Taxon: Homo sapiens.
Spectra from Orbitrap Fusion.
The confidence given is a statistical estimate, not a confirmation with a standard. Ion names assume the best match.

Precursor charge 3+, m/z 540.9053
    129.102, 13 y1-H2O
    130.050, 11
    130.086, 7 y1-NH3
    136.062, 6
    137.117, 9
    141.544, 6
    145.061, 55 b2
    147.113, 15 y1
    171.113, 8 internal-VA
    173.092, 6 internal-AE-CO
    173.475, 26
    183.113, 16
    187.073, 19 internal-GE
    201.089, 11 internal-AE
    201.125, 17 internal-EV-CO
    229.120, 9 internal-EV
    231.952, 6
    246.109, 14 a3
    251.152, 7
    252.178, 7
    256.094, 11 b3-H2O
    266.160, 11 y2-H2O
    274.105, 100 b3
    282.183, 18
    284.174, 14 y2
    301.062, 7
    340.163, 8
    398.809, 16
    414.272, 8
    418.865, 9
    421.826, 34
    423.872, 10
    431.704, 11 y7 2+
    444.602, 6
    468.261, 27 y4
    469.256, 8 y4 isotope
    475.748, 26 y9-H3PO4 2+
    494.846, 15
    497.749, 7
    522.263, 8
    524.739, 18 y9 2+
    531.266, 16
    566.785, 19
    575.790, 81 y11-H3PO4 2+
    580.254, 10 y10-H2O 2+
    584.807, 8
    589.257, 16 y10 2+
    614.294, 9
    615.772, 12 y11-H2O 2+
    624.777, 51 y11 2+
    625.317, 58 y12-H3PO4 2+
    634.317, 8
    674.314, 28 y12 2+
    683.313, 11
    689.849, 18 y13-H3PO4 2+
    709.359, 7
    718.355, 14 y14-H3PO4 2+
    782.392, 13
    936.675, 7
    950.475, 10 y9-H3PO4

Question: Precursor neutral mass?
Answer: 1619.694 Da, from (m/z − 1.00728) × 3.

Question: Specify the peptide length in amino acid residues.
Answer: 15 residues in total.

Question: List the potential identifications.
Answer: SGEVAEGEARS[+79.9663]PSHK (prob. 0.95)

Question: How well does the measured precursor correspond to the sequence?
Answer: The calculated m/z equals 540.9053; accordingly, the error equals 0.0 ppm.

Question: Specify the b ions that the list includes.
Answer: b2 and b3.